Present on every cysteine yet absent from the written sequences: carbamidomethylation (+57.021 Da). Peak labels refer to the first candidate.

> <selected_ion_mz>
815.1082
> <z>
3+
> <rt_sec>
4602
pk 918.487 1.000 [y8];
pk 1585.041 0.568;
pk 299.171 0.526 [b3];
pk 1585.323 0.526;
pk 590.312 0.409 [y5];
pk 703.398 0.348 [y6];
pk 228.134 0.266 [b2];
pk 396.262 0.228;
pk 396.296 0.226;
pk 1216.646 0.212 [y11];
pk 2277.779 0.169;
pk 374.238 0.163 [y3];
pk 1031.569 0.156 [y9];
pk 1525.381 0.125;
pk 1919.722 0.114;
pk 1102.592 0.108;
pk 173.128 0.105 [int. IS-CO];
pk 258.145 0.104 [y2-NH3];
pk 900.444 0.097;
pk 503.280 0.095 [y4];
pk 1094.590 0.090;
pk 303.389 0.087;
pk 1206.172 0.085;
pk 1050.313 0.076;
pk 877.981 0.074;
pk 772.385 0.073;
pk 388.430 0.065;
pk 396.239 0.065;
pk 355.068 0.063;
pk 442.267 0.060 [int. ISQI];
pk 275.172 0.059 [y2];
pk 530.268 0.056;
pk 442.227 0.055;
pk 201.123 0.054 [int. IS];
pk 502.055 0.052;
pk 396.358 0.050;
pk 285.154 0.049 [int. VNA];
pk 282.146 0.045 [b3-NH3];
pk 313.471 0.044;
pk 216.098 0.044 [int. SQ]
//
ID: INALTGATESGLVNAISQISEVQK
Est. probability: 90%
Close rivals: none found
Mods: none; Chemical formula: C104H179N29O38; Error: +2.5 ppm; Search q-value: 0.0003; Species: Schistosoma mansoni; Observed mass: 2442.303 Da; Residues whose order the peaks leave open: I1-N2, L4-V13, N14-A15, S17-Q18, Q23-K24

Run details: Sample species: Schistosoma mansoni. Dissected worm fragments were sonicated, denatured with RapiGest, reduced, alkylated and trypsin-digested; 700 ng of peptides per run were separated over a 90 min gradient on a Q Exactive HF in positive mode with Top16 DDA. Sample details: material: esophageal fragment of adult worm; time: adult, 45 days after mouse infection. The proteins were cleaved with trypsin. The instrument in this experiment was Q Exactive HF.